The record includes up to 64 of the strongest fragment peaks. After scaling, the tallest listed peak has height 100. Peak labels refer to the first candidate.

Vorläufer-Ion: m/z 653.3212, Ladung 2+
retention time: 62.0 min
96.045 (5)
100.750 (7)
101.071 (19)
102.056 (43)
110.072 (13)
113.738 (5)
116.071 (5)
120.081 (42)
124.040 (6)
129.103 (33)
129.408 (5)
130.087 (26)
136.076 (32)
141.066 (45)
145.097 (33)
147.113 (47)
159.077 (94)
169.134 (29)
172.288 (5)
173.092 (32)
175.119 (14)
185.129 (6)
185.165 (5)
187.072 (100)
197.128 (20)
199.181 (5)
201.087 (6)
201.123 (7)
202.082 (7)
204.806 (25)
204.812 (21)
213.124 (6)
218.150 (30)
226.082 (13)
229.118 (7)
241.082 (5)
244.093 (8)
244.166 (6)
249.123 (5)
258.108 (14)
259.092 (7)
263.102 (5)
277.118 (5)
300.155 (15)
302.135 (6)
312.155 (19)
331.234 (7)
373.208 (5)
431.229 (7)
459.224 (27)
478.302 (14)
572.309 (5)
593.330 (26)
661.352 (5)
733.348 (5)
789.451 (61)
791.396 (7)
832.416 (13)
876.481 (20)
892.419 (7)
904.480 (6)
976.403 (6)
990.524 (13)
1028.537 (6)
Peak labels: 102.056: Imm-E, 120.081: Imm-F, 129.103: y1-H2O, 130.087: y1-NH3, 147.113: y1, 159.077: a2, 169.134: internal PV-CO, 185.129: internal IA, 187.072: b2, 197.128: internal PV, 201.123: y2-NH3, 202.082: internal NS, 218.150: y2, 226.082: internal EN-H2O, 241.082: internal EE-H2O, 244.093: internal EN, 259.092: internal EE, 263.102: internal DF, 312.155: internal PVD, 331.234: y3, 459.224: internal PVDF, 478.302: y4, 572.309: internal PVDFI, 593.330: y5, 789.451: y7, 876.481: y8, 990.524: y9
Possible sequences:
  GEENSPVDFIAK, 0.99
Modified residues: none
Elemental formula: C57H88N14O21
Calculated mass: 1304.6248 Da
Precursor error: +2.3 ppm
Bond coverage: 9 of 11
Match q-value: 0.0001
Stretches of unproven order: G1-E2, P6-V7

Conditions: Proteins were subjected to digestion with trypsin. The data come from Q Exactive.